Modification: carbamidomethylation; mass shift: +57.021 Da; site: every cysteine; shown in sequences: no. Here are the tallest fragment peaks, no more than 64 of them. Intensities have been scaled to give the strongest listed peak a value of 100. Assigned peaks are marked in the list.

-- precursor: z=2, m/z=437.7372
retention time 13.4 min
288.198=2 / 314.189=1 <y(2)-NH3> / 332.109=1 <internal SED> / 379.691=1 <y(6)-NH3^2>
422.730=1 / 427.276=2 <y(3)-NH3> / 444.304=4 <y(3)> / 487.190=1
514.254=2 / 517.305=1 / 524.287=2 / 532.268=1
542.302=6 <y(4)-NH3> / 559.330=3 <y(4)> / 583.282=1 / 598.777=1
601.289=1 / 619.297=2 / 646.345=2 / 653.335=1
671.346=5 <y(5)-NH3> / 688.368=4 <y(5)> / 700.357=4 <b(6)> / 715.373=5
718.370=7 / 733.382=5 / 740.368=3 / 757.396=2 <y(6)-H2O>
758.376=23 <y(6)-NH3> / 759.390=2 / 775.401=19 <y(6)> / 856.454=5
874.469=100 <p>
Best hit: VSEDLRR
Certainty: 99%
Mods: none
Formula: C35H63N13O13
Explained intensity: 79%
Bond coverage: 5 of 6
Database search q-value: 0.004
Taxon: Mus musculus
Cleavage: one end was not made by the enzyme
Residues the ladder does not order: L5-R6

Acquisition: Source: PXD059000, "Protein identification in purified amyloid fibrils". The sample is from Mus musculus. Conditions of this sample: health: AL amyloidosis; material: heart; extract: purified amyloid fibrils. The proteins were cleaved with trypsin. The instrument in this experiment was timsTOF Pro 2.